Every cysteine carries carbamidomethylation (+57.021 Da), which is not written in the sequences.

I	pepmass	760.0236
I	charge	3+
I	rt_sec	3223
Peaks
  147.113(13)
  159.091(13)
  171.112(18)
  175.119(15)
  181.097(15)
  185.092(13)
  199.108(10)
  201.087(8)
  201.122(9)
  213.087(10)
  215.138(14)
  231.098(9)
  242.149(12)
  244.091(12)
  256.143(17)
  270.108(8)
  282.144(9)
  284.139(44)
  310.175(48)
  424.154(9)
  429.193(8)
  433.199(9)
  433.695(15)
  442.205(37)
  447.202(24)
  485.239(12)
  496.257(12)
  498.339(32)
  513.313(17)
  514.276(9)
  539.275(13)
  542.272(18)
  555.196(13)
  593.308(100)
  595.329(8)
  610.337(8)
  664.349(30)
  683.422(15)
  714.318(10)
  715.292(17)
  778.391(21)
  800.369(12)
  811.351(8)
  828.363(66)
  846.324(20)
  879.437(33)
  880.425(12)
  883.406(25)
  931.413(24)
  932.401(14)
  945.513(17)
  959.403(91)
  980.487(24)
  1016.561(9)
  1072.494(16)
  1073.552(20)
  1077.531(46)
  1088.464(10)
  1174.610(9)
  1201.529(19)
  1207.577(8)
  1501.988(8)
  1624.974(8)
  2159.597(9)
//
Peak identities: y1 147.113, imm W 159.091, internal PT-CO 171.112, internal PT-H2O 181.097, internal PT 199.108, b2 201.122, internal PW-CO 256.143, internal PW 284.139, y2 310.175, internal HGDN 424.154, internal PWY 447.202, internal PTTNA 485.239, y3 496.257, a5 514.276, y9++ 539.275, b5 542.272, y4 593.308, y5 664.349, b7 714.318, y6 778.391, a8 800.369, b8 828.363, y7 879.437, b17-NH3++ 883.406, a9 931.413, b9 959.403, y8 980.487, b10 1072.494, y9 1077.531, b11 1201.529
Putative peptide: ISGFHGDNMLEPTTNAPWYK
Confidence: almost certain, 99%
Modified residues: none | Formula: C103H148N26O31S | Share of listed intensity explained: 65% | Backbone bonds with an ion: 15 of 19 | Protein: Elongation factor 1-alpha (A0A6B9ESN0) | Neutral mass: 2277.049 Da | Peptide ends: one end was not made by the enzyme | Order not shown by the fragments: I1-S2, G3-H5, G6-D7

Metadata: Organism of origin: Madurella mycetomatis. The sample: strain: MM55; material: mycelia; treatment: iron limitation; time: 7 days; medium: iron-deplete yeast nitrogen base with glucose and glutamine, pH 6.5; extract: SDS lysate, FASP tryptic digest. Protease for the digest: trypsin. Acquired on Q Exactive with HCD.